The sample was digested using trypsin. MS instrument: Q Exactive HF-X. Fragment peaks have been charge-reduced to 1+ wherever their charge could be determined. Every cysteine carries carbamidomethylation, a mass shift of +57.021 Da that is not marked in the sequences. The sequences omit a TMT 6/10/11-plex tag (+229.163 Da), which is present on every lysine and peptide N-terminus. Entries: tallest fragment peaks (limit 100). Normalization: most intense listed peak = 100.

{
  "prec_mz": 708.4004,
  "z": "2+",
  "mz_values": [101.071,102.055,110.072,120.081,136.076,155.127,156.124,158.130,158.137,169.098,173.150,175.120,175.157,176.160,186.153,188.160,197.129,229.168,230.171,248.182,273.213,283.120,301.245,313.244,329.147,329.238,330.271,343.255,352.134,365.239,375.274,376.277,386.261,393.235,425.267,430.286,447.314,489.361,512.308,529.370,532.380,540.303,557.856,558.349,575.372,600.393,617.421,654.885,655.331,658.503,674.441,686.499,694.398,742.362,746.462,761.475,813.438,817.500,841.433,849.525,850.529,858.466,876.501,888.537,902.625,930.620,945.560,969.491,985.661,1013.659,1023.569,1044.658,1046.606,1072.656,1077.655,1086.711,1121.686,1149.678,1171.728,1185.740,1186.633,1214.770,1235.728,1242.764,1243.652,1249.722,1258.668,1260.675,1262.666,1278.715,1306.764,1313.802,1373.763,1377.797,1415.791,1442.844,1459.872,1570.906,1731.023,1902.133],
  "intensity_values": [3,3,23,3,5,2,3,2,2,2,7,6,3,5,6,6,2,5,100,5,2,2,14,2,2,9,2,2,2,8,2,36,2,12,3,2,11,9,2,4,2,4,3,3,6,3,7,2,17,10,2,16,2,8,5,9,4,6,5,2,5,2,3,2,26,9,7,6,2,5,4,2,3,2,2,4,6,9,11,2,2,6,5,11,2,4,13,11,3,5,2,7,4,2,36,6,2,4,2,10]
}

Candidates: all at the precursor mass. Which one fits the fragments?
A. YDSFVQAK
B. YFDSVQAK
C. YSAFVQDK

B; YFDSVQAK. Number of matched b and y ions: 9 for A, 13 for B and 3 for C.

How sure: 99%
Marked peaks:
mz,ion
230.171,cleaved tag
376.277,y1
1415.791,p
655.331,b3
393.235,b1
447.314,y2
761.475,y5
365.239,a1
742.362,b4
969.491,b6
575.372,y3
136.076,immonium Y
841.433,b5
1023.569,y7
540.303,b2
813.438,a5
101.071,immonium Q
876.501,y6
120.081,immonium F
558.349,y3-NH3
674.441,y4
512.308,a2
430.286,y2-NH3